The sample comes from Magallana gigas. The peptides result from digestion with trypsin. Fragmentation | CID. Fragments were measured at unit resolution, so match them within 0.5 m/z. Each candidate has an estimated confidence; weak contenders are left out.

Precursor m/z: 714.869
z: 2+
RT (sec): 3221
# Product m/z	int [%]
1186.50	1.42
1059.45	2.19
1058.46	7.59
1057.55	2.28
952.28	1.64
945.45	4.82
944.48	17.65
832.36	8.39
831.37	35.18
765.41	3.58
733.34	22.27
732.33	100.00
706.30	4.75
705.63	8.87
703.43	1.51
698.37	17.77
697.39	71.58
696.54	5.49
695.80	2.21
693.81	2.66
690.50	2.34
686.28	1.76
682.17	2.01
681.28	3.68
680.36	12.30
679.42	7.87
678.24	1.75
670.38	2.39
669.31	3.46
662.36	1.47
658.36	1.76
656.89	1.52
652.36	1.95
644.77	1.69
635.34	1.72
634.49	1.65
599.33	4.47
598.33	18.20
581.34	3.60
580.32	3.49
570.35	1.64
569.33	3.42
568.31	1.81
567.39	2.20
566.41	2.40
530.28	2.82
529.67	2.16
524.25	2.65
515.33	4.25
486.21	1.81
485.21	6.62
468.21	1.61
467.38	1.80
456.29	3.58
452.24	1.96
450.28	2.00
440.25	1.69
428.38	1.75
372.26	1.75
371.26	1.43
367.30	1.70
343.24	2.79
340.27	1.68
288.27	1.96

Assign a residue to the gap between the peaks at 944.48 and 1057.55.
It works out to 113.07, which fits leucine or isoleucine (L/I) (residue mass 113.08).

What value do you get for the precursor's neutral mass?
Applying (m/z − 1.00728) × 2 yields 1427.723 Da.

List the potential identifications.
1) GGQELLVPSQSEGK: 0.99

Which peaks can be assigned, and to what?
{"b5": 485.21, "b5 isotope": 486.21, "y5-18": 530.28, "b6-18": 580.32, "b6-17": 581.34, "b6": 598.33, "b6 isotope": 599.33, "b7-18": 679.42, "b7-17": 680.36, "b7-17 isotope": 681.28, "b7": 697.39, "b7 isotope": 698.37, "p-18^2": 705.63, "y7": 732.33, "y7 isotope": 733.34, "y8": 831.37, "y8 isotope": 832.36, "y9": 944.48, "y9 isotope": 945.45, "y10": 1057.55}

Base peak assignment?
For m/z 732.33, the assignment is y7: the last 7 residues (PSQSEGK), charge 1+.

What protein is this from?
Odr-4-like protein (CGI_10017573, K1PTL4), residues 237 to 250.